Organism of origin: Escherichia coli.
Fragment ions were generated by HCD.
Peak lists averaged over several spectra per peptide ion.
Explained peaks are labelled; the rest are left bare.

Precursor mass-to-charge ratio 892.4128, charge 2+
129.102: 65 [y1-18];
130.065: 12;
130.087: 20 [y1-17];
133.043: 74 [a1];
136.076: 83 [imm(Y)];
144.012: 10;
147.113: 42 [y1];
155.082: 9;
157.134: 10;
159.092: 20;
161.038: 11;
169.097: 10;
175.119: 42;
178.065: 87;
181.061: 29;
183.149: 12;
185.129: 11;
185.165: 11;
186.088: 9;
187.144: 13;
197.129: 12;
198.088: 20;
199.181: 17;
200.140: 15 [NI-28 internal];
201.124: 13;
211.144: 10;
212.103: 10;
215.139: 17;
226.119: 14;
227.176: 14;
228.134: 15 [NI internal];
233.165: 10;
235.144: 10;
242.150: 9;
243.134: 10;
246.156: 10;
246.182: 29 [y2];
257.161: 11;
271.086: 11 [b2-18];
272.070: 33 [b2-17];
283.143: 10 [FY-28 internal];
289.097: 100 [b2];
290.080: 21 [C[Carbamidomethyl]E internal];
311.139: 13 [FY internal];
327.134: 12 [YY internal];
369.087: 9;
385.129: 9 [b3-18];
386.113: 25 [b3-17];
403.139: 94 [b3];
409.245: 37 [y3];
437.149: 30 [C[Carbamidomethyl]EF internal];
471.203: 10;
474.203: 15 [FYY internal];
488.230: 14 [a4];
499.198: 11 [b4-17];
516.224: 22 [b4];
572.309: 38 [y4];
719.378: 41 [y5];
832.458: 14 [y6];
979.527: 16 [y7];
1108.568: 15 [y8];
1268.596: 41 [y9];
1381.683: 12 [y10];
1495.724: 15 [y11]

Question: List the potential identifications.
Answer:
1. C[Carbamidomethyl]QNIC[Carbamidomethyl]EFIFYYVK - 99%

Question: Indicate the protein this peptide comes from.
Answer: Phosphate-specific transport system accessory protein PhoU (phoU, P0A9K7), residues 206 to 218.

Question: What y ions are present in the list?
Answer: y1, y2, y3, y4, y5, y6, y7, y8, y9, y10 and y11.

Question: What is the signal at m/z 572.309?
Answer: m/z 572.309 is labelled y4, which refers to the last 4 residues (YYVK), charge 1+.